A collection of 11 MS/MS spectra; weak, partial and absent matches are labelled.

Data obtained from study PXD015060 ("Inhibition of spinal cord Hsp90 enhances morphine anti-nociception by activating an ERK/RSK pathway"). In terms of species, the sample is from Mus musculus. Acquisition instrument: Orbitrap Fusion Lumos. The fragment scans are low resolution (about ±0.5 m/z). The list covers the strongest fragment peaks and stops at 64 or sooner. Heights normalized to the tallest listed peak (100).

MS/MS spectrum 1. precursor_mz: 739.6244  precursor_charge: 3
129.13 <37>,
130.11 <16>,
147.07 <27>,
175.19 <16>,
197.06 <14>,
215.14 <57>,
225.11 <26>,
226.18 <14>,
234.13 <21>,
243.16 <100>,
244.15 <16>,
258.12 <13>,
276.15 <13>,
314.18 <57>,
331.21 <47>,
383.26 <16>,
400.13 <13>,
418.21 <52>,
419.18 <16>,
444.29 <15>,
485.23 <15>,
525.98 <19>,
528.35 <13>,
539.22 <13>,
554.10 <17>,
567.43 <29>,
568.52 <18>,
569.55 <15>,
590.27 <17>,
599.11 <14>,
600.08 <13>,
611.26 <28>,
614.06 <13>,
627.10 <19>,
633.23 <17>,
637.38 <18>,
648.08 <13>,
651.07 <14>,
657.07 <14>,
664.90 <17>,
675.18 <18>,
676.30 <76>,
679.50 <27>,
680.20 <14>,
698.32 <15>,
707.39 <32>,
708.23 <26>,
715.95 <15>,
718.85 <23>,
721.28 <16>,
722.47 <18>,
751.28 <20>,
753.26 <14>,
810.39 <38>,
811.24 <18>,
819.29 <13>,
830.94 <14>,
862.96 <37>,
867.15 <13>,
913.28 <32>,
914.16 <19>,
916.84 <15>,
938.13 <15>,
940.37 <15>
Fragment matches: 147.07 y1, 234.13 y2, 331.21 y3, 418.21 y4, 590.27 y6, 753.26 y7, 810.39 y8, 913.28 y9, 525.98 y10^2+, 657.07 y12^2+, 751.28 y14^2+, 819.29 y15^2+, 243.16 b2, 314.18 b3, 129.13 y1-18, 225.11 b2-18, 215.14 a2, 400.13 y11^3+ or y4-18, 707.39 prec-98^3+, 419.18 y4 13C, 811.24 y8 13C, 914.16 y9 13C
Proposed sequence: LEAVS[Phospho]HTSDM[Oxidation]HCGYGDSPSK, uncertain, 50%; LEAVSHTS[Phospho]DM[Oxidation]HCGYGDSPSK, outside chance, 30%; LEAVSHT[Phospho]SDM[Oxidation]HCGYGDSPSK, outside chance, 20%

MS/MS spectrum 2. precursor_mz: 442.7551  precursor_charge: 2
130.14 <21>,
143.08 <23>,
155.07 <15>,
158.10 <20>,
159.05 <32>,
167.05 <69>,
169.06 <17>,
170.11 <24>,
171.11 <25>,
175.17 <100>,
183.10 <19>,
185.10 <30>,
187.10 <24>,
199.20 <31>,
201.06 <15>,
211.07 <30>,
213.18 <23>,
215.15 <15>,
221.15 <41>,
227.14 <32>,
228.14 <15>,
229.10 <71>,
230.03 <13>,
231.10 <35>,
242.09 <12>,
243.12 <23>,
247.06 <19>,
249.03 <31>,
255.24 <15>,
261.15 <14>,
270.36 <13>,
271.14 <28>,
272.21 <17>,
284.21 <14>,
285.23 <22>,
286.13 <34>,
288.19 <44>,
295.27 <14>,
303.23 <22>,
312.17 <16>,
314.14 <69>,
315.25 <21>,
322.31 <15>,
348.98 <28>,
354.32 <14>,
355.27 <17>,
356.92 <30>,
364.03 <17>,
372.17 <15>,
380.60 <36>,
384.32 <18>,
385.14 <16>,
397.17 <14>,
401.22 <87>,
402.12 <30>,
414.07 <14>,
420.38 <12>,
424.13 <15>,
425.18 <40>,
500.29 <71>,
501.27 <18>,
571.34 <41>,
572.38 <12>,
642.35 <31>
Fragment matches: 175.17 y1, 288.19 y2, 401.22 y3, 500.29 y4, 571.34 y5, 642.35 y6, 243.12 b2, 314.14 b3, 158.10 y1-17, 271.14 y2-17, 286.13 a3 or y5^2+, 402.12 y3 13C, 501.27 y4 13C, 572.38 y5 13C
Proposed sequence: [Ammonia-loss]-QMAAVLLR, secure, 99%

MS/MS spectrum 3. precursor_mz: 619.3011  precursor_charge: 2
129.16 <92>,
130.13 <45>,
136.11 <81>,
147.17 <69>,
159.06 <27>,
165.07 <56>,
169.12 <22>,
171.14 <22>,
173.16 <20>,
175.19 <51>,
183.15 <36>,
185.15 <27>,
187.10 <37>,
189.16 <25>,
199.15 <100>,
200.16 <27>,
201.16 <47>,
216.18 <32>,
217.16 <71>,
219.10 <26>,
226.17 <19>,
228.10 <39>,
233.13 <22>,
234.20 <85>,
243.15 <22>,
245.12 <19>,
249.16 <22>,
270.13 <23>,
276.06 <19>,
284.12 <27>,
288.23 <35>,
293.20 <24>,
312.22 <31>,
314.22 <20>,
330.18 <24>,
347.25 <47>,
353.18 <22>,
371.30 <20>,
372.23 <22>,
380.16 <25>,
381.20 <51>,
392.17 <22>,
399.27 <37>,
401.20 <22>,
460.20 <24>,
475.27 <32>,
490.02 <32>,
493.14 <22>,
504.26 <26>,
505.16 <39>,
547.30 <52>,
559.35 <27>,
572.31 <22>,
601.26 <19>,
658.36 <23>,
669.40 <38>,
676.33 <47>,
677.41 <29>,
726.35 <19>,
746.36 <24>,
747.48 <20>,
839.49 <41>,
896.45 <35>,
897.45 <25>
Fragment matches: 147.17 y1, 234.20 y2, 347.25 y3, 547.30 y5, 676.33 y6, 839.49 y7, 183.15 b2, 270.13 b3, 399.27 b4, 129.16 y1-18, 165.07 b2-18, 381.20 b4-18, 371.30 a4, 136.11 imm. Y
Proposed sequence: [Ammonia-loss]-QASEYESLISK, secure, 99%

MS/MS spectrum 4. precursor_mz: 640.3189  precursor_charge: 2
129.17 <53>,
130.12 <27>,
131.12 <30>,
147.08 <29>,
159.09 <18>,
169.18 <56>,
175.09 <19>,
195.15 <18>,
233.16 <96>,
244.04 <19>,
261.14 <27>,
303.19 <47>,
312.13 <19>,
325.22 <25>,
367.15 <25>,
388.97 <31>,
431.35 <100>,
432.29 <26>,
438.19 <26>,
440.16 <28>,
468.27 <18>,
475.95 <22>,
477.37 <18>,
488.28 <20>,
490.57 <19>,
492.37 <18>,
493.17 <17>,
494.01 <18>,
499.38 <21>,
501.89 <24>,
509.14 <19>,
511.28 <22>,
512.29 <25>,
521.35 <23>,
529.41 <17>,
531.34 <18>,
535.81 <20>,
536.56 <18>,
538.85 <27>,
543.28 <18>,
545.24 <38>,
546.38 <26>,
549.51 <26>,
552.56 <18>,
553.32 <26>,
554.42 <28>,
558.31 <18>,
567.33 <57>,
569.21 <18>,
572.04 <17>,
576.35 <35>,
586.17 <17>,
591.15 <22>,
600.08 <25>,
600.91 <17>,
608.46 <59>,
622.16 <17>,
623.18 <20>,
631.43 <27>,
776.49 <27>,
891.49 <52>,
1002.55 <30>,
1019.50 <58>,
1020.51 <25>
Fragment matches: 147.08 y1, 303.19 y2, 431.35 y3, 546.38 y4, 776.49 y6, 388.97 y6^2+, 891.49 y7, 1019.50 y8, 261.14 b2, 129.17 y1-18, 233.16 a2, 631.43 prec-18^2+, 432.29 y3 13C, 1020.51 y8 13C
Proposed sequence: M[Oxidation]LQDTEDKRK, secure, 99%

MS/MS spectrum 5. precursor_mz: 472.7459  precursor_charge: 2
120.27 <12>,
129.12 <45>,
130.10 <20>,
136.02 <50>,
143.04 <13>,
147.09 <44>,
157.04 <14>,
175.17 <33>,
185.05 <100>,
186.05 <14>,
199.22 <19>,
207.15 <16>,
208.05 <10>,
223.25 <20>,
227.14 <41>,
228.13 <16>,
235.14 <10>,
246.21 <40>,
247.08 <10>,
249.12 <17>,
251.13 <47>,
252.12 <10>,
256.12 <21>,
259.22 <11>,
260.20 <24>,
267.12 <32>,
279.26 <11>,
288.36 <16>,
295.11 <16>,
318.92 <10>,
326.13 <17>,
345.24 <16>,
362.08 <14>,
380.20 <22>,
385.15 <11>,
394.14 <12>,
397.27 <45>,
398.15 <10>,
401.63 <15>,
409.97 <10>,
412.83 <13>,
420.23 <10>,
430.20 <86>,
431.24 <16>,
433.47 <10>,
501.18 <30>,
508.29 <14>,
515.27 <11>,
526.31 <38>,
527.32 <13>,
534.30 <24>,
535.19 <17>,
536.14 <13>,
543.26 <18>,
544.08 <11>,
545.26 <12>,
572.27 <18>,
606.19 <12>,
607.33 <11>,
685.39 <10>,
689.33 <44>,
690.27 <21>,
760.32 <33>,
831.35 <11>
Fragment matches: 147.09 y1, 260.20 y2, 397.27 y3, 526.31 y4, 689.33 y5, 345.24 y5^2+, 760.32 y6, 831.35 y7, 185.05 b2, 256.12 b3, 685.39 b6, 129.12 y1-18, 380.20 y3-17, 508.29 y4-18, 157.04 a2, 136.02 imm. Y, 398.15 y3 13C, 527.32 y4 13C, 690.27 y5 13C
Proposed sequence: [Acetyl]-AAAYEHLK, secure, 99%

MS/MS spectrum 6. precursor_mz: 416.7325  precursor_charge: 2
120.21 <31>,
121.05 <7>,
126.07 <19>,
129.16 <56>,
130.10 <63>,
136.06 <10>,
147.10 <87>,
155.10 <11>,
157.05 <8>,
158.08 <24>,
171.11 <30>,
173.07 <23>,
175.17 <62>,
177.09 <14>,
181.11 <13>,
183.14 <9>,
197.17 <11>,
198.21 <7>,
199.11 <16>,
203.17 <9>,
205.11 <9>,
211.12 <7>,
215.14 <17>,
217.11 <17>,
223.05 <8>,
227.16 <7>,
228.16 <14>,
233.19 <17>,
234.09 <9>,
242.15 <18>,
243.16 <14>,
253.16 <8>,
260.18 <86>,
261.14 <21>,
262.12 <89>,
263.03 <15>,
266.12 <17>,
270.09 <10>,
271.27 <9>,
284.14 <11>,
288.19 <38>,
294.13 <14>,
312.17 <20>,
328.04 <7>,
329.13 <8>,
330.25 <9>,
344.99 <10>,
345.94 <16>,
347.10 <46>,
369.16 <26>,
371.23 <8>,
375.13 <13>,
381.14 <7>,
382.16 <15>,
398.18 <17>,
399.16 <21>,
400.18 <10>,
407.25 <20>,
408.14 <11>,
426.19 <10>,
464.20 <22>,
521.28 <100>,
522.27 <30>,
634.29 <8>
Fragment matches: 147.10 y1, 260.18 y2, 407.25 y3, 464.20 y4, 521.28 y5, 634.29 y6, 199.11 b2, 312.17 b3, 369.16 b4, 426.19 b5, 129.16 y1-18, 130.10 y1-17, 242.15 y2-18, 181.11 b2-18, 294.13 b3-18, 171.11 a2, 284.14 a3, 120.21 imm. F, 522.27 y5 13C
Proposed sequence: [Ammonia-loss]-QSLGGFLK, secure, 99%

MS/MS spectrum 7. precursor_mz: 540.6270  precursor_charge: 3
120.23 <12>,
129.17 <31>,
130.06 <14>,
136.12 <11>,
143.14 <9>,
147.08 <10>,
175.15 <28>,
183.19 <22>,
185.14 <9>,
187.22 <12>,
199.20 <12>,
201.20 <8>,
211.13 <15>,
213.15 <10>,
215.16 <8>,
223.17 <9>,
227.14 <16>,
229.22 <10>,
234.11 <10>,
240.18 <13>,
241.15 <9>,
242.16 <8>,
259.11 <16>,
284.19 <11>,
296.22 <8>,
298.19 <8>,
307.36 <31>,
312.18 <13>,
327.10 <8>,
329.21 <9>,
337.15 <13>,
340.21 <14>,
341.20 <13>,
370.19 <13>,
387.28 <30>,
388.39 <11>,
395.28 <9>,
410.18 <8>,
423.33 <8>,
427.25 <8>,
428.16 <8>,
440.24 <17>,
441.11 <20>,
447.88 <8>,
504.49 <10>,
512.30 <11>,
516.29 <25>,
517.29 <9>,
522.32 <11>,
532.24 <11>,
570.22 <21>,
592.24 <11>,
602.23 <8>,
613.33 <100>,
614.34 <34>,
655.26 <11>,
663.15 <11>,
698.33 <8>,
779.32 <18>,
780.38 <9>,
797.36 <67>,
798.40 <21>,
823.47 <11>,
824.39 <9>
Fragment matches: 175.15 y1, 387.28 y3, 516.29 y4, 613.33 y5, 307.36 y5^2+, 823.47 y7, 312.18 b3, 441.11 b4, 570.22 b5, 698.33 b6, 797.36 b7, 447.88 b8^2+, 504.49 b9^2+, 779.32 b7-18, 388.39 y3 13C, 517.29 y4 13C, 614.34 y5 13C, 780.38 b7-18 13C, 798.40 b7 13C
Proposed sequence: [Gln->pyro-Glu]-QAEEEKVPLPELVR, secure, 99%

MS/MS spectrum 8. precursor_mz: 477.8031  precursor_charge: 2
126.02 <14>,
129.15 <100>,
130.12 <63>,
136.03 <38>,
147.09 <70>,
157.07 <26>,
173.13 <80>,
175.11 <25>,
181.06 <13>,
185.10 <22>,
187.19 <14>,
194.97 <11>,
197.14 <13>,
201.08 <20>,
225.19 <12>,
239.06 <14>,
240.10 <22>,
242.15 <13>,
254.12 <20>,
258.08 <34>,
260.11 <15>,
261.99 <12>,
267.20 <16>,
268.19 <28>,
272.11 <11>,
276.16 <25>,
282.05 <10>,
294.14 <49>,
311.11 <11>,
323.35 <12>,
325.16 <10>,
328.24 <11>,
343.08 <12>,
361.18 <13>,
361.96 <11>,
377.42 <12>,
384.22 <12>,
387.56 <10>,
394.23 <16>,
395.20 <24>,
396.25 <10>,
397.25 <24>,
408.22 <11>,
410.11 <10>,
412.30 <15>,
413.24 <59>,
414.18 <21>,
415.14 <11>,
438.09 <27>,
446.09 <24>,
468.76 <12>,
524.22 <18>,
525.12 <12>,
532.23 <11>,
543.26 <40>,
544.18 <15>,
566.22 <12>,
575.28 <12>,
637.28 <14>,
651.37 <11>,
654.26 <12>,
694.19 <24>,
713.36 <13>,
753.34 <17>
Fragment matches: 147.09 y1, 276.16 y2, 446.09 y4, 543.26 y5, 713.36 y6, 242.15 b2, 412.30 b3, 566.22 b5, 129.15 y1-18, 225.19 b2-17, 394.23 b3-18, 395.20 b3-17, 384.22 a3, 468.76 prec-18^2+, 544.18 y5 13C
Proposed sequence: KLK[Acetyl]PGLEK, secure, 98%

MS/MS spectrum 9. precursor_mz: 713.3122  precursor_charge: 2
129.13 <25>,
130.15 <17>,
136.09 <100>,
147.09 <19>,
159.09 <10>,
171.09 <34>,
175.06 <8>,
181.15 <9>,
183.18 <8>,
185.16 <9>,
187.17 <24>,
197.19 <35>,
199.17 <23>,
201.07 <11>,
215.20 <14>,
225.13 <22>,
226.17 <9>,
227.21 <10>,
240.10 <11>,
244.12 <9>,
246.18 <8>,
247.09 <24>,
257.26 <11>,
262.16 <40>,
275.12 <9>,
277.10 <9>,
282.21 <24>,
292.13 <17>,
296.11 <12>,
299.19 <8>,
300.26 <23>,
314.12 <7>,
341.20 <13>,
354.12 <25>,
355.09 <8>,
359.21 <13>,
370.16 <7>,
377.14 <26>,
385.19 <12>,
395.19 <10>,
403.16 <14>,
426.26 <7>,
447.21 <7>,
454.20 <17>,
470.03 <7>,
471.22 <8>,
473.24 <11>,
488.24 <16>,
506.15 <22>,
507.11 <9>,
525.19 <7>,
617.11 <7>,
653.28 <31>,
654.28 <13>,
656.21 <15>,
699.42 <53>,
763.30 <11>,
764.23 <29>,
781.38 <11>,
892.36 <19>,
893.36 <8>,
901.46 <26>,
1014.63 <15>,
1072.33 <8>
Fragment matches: 147.09 y1, 262.16 y2, 377.14 y3, 506.15 y4, 653.28 y5, 781.38 y6, 1072.33 y8, 225.13 b2, 354.12 b3, 129.13 y1-18, 244.12 y2-18, 763.30 y6-18, 197.19 a2, 892.36 y7-17 or a7, 136.09 imm. Y, 355.09 b3 13C, 507.11 y4 13C, 654.28 y5 13C
Proposed sequence: [Ammonia-loss]-QLEYQQFEDDK, secure, 99%

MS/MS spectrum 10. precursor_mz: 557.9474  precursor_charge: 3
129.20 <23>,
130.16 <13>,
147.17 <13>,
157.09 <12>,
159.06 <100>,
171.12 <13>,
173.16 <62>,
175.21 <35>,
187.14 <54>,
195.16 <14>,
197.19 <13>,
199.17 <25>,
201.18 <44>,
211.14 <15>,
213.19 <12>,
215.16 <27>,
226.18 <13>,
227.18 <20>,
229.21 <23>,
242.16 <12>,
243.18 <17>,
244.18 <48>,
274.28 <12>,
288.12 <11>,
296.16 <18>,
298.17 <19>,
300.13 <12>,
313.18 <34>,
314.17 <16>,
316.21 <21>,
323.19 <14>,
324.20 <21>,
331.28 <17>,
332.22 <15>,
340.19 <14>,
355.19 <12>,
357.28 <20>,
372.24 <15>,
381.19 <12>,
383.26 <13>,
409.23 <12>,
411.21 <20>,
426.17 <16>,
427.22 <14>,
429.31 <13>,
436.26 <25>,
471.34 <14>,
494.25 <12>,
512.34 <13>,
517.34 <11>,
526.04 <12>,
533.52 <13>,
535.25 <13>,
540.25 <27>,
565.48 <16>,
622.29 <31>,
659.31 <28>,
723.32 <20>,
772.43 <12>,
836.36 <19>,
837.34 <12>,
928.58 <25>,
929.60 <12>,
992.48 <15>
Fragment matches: 175.21 y1, 436.26 y3, 535.25 y4, 622.29 y5, 723.32 y6, 992.48 y9, 565.48 y10^2+, 187.14 b2, 244.18 b3, 357.28 b4, 526.04 b10^2+, 226.18 b3-18, 836.36 b8 or y7, 159.06 imm. W
Proposed sequence: DAGLWHGVLTSVM[Oxidation]NR, secure, 99%

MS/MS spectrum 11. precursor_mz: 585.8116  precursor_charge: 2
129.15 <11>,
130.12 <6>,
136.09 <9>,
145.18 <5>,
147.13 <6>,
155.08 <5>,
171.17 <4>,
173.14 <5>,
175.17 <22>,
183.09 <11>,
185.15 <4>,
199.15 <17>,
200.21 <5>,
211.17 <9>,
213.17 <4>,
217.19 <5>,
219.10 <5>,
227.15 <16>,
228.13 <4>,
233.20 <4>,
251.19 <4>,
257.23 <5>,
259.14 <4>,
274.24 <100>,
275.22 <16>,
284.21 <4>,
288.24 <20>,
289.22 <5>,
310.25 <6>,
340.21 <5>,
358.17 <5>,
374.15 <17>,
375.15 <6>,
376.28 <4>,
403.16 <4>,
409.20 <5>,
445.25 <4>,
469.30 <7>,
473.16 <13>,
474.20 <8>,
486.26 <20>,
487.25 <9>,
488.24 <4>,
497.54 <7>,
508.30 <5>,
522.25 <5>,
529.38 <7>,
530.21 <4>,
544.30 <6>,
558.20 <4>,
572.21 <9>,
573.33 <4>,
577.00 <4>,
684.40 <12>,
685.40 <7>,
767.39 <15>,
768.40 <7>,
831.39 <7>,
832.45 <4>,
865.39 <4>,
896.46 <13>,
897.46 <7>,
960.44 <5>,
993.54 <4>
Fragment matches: 175.17 y1, 274.24 y2, 486.26 y4, 684.40 y6, 831.39 y7, 960.44 y8, 529.38 y9^2+, 211.17 b2, 340.21 b3, 487.25 b4, 685.40 b6, 897.46 b8, 257.23 y2-17, 183.09 a2, 832.45 y7 13C
Proposed sequence: IPEM[Oxidation]VVPDVR, secure, 99%